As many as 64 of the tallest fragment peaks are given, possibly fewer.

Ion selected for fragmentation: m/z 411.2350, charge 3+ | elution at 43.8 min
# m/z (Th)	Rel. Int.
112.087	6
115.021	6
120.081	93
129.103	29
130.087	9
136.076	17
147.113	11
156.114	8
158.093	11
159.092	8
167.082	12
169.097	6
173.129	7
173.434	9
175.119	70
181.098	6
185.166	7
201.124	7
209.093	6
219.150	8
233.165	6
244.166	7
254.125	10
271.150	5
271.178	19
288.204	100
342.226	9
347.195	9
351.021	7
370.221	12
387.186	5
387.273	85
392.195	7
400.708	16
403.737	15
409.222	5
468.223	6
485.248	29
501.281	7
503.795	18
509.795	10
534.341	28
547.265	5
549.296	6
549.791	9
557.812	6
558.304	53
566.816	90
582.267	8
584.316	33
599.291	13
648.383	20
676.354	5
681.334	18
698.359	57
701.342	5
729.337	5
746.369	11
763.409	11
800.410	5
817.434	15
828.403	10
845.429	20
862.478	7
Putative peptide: VNRVDNFVLR
ID confidence: 99%
Other possibilities: none close
Elemental formula: C54H90N18O15 | Share of listed intensity explained: 71% | Bond coverage: 9 of 9 | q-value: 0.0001 | Precursor neutral mass: 1230.683 Da | Stretches of unproven order: none
Assigned peaks:
ion	m/z
immonium R-NH3	112.087
immonium F	120.081
y1-NH3	158.093
y1	175.119
internal-NR	271.150
y2-NH3	271.178
y2	288.204
a3	342.226
b3	370.221
y3	387.273
internal-NRVD	485.248
y8-NH3(2+)	501.281
y8(2+)	509.795
y4	534.341
y9-H2O(2+)	557.812
y9-NH3(2+)	558.304
y9(2+)	566.816
b5	584.316
y5	648.383
b6-NH3	681.334
b6	698.359
y6	763.409
a7	817.434
b7-NH3	828.403
b7	845.429
y7	862.478

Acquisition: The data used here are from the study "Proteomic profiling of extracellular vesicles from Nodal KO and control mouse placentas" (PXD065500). This sample is of Mus musculus origin. The sample: material: placental extracellular vesicles; time: embryonic day 10.5; extract: size exclusion chromatography EVs, gel band. Protease used: trypsin. Acquired on Orbitrap Fusion.